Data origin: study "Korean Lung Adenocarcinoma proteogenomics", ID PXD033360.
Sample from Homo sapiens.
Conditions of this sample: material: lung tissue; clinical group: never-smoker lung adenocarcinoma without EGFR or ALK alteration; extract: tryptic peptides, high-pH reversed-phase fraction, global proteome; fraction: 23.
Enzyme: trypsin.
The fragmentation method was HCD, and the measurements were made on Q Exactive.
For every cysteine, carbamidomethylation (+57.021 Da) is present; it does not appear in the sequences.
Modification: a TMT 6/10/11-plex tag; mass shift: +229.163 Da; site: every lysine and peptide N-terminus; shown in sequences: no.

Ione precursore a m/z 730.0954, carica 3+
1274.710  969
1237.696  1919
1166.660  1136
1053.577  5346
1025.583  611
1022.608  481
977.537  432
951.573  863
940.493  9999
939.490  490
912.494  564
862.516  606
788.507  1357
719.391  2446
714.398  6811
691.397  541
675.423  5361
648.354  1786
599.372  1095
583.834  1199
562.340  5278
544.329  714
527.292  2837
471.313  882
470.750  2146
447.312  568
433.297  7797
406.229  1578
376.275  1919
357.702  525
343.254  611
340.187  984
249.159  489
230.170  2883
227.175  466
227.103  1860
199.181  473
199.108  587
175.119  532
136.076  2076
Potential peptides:
* IQQDPELLAYILEGK	very high, 99%
Modified residues: only the fixed ones | Calculated mass: 2187.2557 Da | Intensity explained: 78% | Protein's organism: Homo sapiens | Measured neutral mass: 2187.264 Da | Residues whose order the peaks leave open: P5-E6
Assigned peaks: {"376.275": "y1 +K", "433.297": "y2 +G", "562.340": "y3 +E", "675.423": "y4 +L", "788.507": "y5 +I", "951.573": "y6 +Y", "1022.608": "y7 +A", "343.254": "b1 +I", "471.313": "b2 +Q", "599.372": "b3 +Q", "714.398": "b4 +D", "940.493": "b6 +PE", "1053.577": "b7 +L", "1166.660": "b8 +L", "1237.696": "b9 +A", "544.329": "y3-H2O", "912.494": "a6", "1025.583": "a7", "199.108": "PE-CO internal", "199.181": "LL-CO internal", "227.103": "PE internal", "227.175": "LL internal", "340.187": "PEL internal", "136.076": "immonium Y", "230.170": "intact tag"}